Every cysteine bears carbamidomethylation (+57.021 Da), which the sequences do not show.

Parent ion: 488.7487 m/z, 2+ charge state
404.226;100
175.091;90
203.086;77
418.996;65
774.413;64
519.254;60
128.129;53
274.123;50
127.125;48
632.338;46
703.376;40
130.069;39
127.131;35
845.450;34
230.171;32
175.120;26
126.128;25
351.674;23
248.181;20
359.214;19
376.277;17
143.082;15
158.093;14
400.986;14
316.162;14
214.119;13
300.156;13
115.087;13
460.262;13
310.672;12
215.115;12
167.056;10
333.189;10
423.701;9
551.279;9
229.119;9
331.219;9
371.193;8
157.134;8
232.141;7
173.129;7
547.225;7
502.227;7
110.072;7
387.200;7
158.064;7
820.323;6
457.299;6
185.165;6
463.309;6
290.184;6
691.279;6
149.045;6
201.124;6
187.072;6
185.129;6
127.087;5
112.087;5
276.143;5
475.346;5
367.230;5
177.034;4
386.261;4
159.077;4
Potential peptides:
1) MAAALN(deam)ATGR: 99%
Share of listed intensity explained: 58%; Bonds covered: 9 of 9; Protein match: Alpha-N-acetylgalactosaminidase (Naga, Q9QWR8); Protein positions: 172-181; Organism: Mus musculus
Fragment annotation: 112.087 -> imm R-NH3; 115.087 -> int. AA-CO; 143.082 -> int. AA; 157.134 -> int. AL-CO; 158.093 -> y1-NH3; 159.077 -> int. TG; 175.091 -> a2; 175.120 -> y1; 185.129 -> int. AL; 187.072 -> int. N(deam)A; 201.124 -> int. LN(deam)-CO; 203.086 -> b2; 214.119 -> int. AAA; 215.115 -> y2-NH3; 229.119 -> int. LN(deam); 232.141 -> y2; 274.123 -> b3; 300.156 -> int. ALN(deam); 316.162 -> y3-NH3; 333.189 -> y3; 371.193 -> int. AALN(deam); 387.200 -> y4-NH3; 404.226 -> y4; 502.227 -> y5-NH3; 519.254 -> y5; 632.338 -> y6; 703.376 -> y7; 774.413 -> y8; 845.450 -> y9

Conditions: Origin (species): Mus musculus. Conditions of this sample: strain: C57BL/6J; material: pancreatic islets.